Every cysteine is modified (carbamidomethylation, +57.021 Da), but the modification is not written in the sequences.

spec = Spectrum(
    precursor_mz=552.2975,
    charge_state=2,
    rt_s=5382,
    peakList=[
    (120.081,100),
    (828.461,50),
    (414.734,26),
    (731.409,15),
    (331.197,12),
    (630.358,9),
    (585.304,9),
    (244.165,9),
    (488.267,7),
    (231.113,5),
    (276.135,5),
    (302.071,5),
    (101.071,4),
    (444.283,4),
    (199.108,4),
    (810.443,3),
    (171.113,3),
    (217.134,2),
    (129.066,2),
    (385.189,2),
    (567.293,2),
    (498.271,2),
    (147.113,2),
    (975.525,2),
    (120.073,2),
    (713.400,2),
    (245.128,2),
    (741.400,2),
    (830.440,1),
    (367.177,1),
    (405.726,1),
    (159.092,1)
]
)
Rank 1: GAFPTWLSPK
Conf.: firm, 99%
Modifications: none
Precursor mass error: -0.6 ppm
Explained intensity: 95%
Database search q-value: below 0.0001
Organism: Liquorilactobacillus hordei
Order not shown by the fragments: G1-A2
Ions assigned: y1 +K at 147.11; y2 +P at 244.17; y3 +S at 331.20; y4 +L at 444.28; y5 +W at 630.36; y6 +T at 731.41; y7 +P at 828.46; y7++ at 414.73; y8 +F at 975.53; y8++ at 488.27; b2 +GA at 129.07; b3 +F at 276.14; y6-H2O at 713.40; y7-H2O at 810.44; y7-H2O++ at 405.73; a2 at 101.07; internal-PT-CO at 171.11; internal-PT at 199.11; internal-FP-CO at 217.13; internal-FP at 245.13; internal-PTW-H2O at 367.18; internal-PTW at 385.19; internal-PTWL at 498.27; internal-PTWLS at 585.30; imm F at 120.08; imm W at 159.09

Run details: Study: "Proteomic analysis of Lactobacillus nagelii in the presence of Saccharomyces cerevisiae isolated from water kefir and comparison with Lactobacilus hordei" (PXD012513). Label-free proteomics of water kefir lactic acid bacteria (Lactobacillus nagelii and Lactobacillus hordei) grown alone or in co-culture with Saccharomyces cerevisiae, to predict metabolic exchange between bacteria and yeast. Cultures were grown in water kefir medium for 10 h in triplicate; this dataset holds a single-culture L. hordei run. The sample: organism: Liquorilactobacillus hordei; strain: TMW 1.1822; material: whole culture cells; treatment: none (single culture); time: 10 hour; medium: water kefir medium. Cleavage enzyme: trypsin. Instrument used: Q Exactive HF. Fragmentation used: HCD.